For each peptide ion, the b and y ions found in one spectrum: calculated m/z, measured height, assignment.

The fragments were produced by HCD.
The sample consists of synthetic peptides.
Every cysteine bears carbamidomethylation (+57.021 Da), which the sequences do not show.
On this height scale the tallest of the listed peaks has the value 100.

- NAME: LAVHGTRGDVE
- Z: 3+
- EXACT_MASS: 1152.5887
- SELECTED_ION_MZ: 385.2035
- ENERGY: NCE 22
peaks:
148.060; 27 y1
185.128; 6 b2
211.132; 1 b4 2+
247.129; 1 y2
421.256; 2 b4
435.707; 22 y8 2+
454.241; 100 b9 2+
485.241; 18 y9 2+
503.775; 62 b10 2+
520.760; 52 y10 2+
733.348; 5 y7
907.474; 2 b9

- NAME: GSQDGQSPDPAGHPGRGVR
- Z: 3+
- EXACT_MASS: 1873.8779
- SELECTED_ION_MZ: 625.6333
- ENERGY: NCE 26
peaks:
145.061; 3 b2
273.119; 5 b3
321.196; 5 y6 2+
388.146; 14 b4
418.236; 3 y8 2+
445.168; 4 b5
502.281; 75 y10 2+
559.794; 3 y11 2+
573.226; 8 b6
608.321; 79 y12 2+
651.837; 100 y13 2+
660.258; 10 b7
715.866; 21 y14 2+
744.377; 60 y15 2+
801.890; 67 y16 2+
865.919; 6 y17 2+
872.338; 4 b9
1234.508; 1 b13

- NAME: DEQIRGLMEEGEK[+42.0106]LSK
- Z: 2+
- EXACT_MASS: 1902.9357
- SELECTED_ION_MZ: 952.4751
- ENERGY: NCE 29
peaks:
147.113; 41 y1
234.145; 100 y2
245.077; 5 b2
347.229; 52 y3
373.135; 17 b3
486.219; 6 b4
517.334; 40 y4
642.321; 22 b5
646.377; 6 y5
703.398; 31 y6
779.364; 15 b13 2+
812.426; 21 b7
830.440; 7 y14 2+
832.441; 12 y7
894.962; 39 y15 2+
943.467; 78 b8
961.484; 7 y8
1072.509; 28 b9
1201.552; 38 b10
1262.630; 10 y11
1387.616; 53 b12
1557.721; 28 b13
1670.805; 21 b14

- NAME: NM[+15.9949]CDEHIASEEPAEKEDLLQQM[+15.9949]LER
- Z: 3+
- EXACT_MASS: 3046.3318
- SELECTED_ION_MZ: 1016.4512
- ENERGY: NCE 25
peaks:
262.086; 25 b2
692.340; 25 y5
709.869; 25 y11 2+
820.398; 50 y6
858.435; 100 y14 2+
916.329; 25 b7
933.482; 50 y7
943.880; 25 b16 2+
1001.394; 25 b17 2+
1030.994; 25 y17 2+
1046.566; 25 y8
1066.512; 50 y18 2+
1123.054; 25 y19 2+
1161.593; 25 y9
1290.636; 25 y10
1332.483; 50 b11

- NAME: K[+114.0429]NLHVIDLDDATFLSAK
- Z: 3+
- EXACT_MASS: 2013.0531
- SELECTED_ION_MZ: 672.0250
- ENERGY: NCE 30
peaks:
147.113; 19 y1
218.150; 17 y2
283.171; 2 y5 2+
304.169; 33 b4 2+
305.182; 59 y3
333.695; 4 y6 2+
353.703; 39 b5 2+
357.188; 6 b2
410.245; 14 b6 2+
418.266; 40 y4
467.759; 89 b7 2+
470.272; 12 b3
524.301; 18 b8 2+
565.334; 59 y5
581.814; 27 b9 2+
607.331; 64 b4
639.328; 26 b10 2+
666.382; 100 y6
674.846; 14 b11 2+
706.399; 59 b5
725.370; 9 b12 2+
737.419; 58 y7
772.901; 8 y14 2+
798.904; 4 b13 2+
819.484; 29 b6
852.446; 80 y8
886.465; 5 y16 2+
934.510; 50 b7
967.473; 92 y9
1047.595; 9 b8
1080.557; 24 y10
1162.621; 4 b9
1195.584; 41 y11
1277.648; 3 b10
1308.668; 15 y12

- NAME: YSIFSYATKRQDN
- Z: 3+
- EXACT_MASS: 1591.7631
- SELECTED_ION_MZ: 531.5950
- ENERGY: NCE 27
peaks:
133.061; 2 y1
251.103; 34 b2
364.187; 2 b3
381.199; 1 y6 2+
416.717; 2 y7 2+
498.249; 7 y8 2+
532.247; 6 y4
541.765; 31 y9 2+
615.299; 97 y10 2+
660.342; 3 y5
671.841; 100 y11 2+
715.357; 100 y12 2+
761.390; 4 y6
832.427; 4 y7
995.490; 2 y8
1082.522; 3 y9

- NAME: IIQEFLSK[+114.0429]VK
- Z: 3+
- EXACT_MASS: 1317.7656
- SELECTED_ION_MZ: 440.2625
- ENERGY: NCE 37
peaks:
147.113; 29 y1
227.175; 21 b2
246.181; 23 y2
355.234; 23 b3
484.277; 18 b4
488.319; 25 y3
575.351; 100 y4
688.435; 16 y5
835.504; 13 y6
964.546; 6 y7

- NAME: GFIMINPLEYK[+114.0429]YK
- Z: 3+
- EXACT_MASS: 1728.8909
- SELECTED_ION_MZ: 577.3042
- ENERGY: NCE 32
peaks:
147.113; 8 y1
205.097; 34 b2
310.176; 13 y2
318.181; 22 b3
449.222; 13 b4
527.782; 49 y7 2+
552.314; 22 y3
562.306; 8 b5
584.803; 17 y8 2+
676.349; 13 b6
706.866; 5 y10 2+
715.377; 46 y4
844.420; 69 y5
957.504; 15 y6
1054.557; 100 y7
1168.600; 34 y8
1281.684; 11 y9

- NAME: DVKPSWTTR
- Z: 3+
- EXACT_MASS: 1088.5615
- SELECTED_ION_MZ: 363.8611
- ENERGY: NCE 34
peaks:
175.119; 62 y1
189.111; 3 y3 2+
215.103; 6 b2
276.167; 42 y2
325.666; 2 y5 2+
374.193; 9 y6 2+
377.214; 100 y3
438.240; 7 y7 2+
440.250; 6 b4
527.282; 7 b5
563.294; 11 y4
650.326; 11 y5
747.378; 19 y6

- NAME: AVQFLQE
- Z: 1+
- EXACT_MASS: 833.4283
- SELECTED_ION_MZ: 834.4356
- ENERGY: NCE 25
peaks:
171.113; 6 b2
276.119; 15 y2
299.171; 57 b3
389.203; 23 y3
446.240; 74 b4
536.271; 24 y4
559.324; 100 b5
664.330; 18 y5
687.382; 30 b6

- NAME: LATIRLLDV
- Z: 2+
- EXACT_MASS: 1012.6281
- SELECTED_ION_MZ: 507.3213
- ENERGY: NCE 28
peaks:
118.086; 14 y1
185.128; 35 b2
233.113; 30 y2
286.176; 8 b3
346.197; 2 y3
415.261; 2 y7 2+
448.782; 3 b8 2+
555.361; 5 b5
615.382; 15 y5
668.445; 9 b6
728.466; 16 y6
781.529; 23 b7
829.514; 100 y7
896.556; 21 b8
900.551; 38 y8

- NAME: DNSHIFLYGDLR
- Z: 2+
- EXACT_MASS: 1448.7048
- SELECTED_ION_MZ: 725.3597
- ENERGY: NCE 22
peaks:
175.119; 5 y1
230.077; 3 b2
288.203; 100 y2
403.230; 2 y3
454.168; 39 b4
460.251; 16 y4
610.825; 26 y10 2+
623.315; 25 y5
667.846; 32 y11 2+
714.321; 22 b6
736.399; 24 y6
827.405; 20 b7
883.467; 84 y7
990.468; 12 b8
996.551; 34 y8
1047.489; 2 b9
1133.610; 5 y9
1162.516; 55 b10
1220.642; 2 y10
1275.600; 4 b11

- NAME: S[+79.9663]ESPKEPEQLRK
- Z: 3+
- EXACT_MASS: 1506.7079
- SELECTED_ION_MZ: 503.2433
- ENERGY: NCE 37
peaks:
147.113; 6 y1
208.653; 2 y3 2+
272.682; 5 y4 2+
297.048; 2 b2
303.214; 12 y2
384.080; 2 b3
385.730; 49 y6 2+
416.298; 26 y3
450.251; 4 y7 2+
514.298; 9 y8 2+
544.357; 83 y4
562.825; 26 y9 2+
606.341; 12 y10 2+
673.399; 36 y5
738.271; 3 b6
770.452; 100 y6
899.495; 34 y7
1027.589; 9 y8

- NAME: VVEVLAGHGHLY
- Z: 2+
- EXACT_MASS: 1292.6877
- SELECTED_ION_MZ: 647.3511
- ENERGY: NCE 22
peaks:
182.081; 17 y1
199.144; 35 b2
295.165; 46 y2
328.187; 46 b3
427.255; 33 b4
432.224; 3 y3
434.227; 3 y8 2+
483.761; 11 y9 2+
489.246; 12 y4
500.272; 47 b10 2+
540.339; 17 b5
548.283; 73 y10 2+
556.814; 100 b11 2+
597.817; 21 y11 2+
611.376; 15 b6
626.305; 12 y5
668.398; 5 b7
683.326; 53 y6
754.363; 60 y7
805.457; 6 b8
862.478; 3 b9
867.447; 50 y8
966.516; 23 y9
1095.558; 41 y10